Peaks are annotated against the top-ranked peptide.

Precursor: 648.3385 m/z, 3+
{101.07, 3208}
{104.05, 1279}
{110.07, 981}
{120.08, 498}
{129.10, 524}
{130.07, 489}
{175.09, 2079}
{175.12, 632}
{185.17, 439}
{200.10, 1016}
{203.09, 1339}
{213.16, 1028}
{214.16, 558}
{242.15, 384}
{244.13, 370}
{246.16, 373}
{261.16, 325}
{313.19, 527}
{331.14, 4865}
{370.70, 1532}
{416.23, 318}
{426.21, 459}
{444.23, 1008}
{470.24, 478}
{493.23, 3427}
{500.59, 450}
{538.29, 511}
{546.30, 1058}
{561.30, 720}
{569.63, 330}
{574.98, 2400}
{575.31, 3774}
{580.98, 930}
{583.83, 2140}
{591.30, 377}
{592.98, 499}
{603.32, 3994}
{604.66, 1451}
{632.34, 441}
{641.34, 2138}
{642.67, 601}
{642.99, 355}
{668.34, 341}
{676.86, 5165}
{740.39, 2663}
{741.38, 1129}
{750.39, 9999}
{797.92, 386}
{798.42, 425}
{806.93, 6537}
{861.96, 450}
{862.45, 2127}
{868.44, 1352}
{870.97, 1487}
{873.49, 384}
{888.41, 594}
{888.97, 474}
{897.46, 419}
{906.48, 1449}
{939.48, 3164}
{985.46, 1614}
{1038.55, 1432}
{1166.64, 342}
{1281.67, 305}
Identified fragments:
175.12 y1
546.30 y5
603.32 y6
740.39 y7
370.70 y7++
868.44 y8
939.48 y9
470.24 y9++
1038.55 y10
1166.64 y11
583.83 y11++
1281.67 y12
641.34 y12++
676.86 y13++
750.39 y14++
806.93 y15++
870.97 y16++
580.98 y16+++
906.48 y17++
604.66 y17+++
203.09 b2
331.14 b3
444.23 b4
591.30 b5
538.29 b10++
632.34 y12-H2O++
668.34 y13-NH3++
741.38 y14-H2O++
797.92 y15-H2O++
798.42 y15-NH3++
861.96 y16-H2O++
862.45 y16-NH3++
175.09 a2
416.23 a4
642.67 precursor-NH3+++
200.10 internal AQ
214.16 internal QL-CO
242.15 internal QL
244.13 internal DK
261.16 internal LF
313.19 internal AQL
101.07 immonium Q
104.05 immonium M
110.07 immonium H
120.08 immonium F
Sequence: MAQLFADKVAQHGGSVQR
Match confidence: 0.99
Formula: C83H135N27O25S
Monoisotopic mass: 1941.9843 Da
Error: +4.8 ppm
Intensity explained: 80%
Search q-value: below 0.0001
Organism: Nitratidesulfovibrio vulgaris
Neutral mass: 1941.994 Da

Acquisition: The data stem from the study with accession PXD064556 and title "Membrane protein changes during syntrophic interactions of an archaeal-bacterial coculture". Species listed for the study: Nitratidesulfovibrio vulgaris str. Hildenborough and Methanococcus maripaludis S2. Conditions of this sample: material: whole cells; medium: CCMA medium, anaerobic, 37 °C; time: stationary phase. Proteins were subjected to digestion with trypsin. Tandem mass spectra were obtained on Orbitrap Exploris 480 by means of HCD fragmentation.